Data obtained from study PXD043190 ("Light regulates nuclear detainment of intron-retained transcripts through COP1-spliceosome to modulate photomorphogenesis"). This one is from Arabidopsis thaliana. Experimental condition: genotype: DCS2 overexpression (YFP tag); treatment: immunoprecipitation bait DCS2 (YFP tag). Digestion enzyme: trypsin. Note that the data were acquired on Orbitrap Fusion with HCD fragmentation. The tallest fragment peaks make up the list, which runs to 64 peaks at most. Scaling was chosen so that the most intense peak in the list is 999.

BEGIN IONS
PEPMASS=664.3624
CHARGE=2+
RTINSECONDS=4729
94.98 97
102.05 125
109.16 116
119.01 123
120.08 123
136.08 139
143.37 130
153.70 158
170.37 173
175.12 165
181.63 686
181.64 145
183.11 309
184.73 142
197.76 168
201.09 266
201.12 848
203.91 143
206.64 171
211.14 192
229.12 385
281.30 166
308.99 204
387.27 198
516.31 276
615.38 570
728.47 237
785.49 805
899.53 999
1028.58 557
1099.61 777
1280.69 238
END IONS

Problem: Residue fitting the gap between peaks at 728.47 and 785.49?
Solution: That is a gap of 57.02, so it matches glycine (G) (residue mass 57.02).

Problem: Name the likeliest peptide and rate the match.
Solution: EVAENGLVEVLR
Posterior probability: 0.99
Also possible: none

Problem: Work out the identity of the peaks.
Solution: [(175.12, "y1"), (387.27, "y3"), (516.31, "y4"), (615.38, "y5"), (728.47, "y6"), (785.49, "y7"), (899.53, "y8"), (1028.58, "y9"), (1099.61, "y10"), (229.12, "b2"), (102.05, "a1"), (201.12, "a2"), (201.09, "int. AE")]

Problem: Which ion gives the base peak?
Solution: Identity of m/z 899.53: y8 - the last 8 residues (NGLVEVLR), charge 1+.

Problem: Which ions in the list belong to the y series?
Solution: y1, y3, y4, y5, y6, y7, y8, y9 and y10.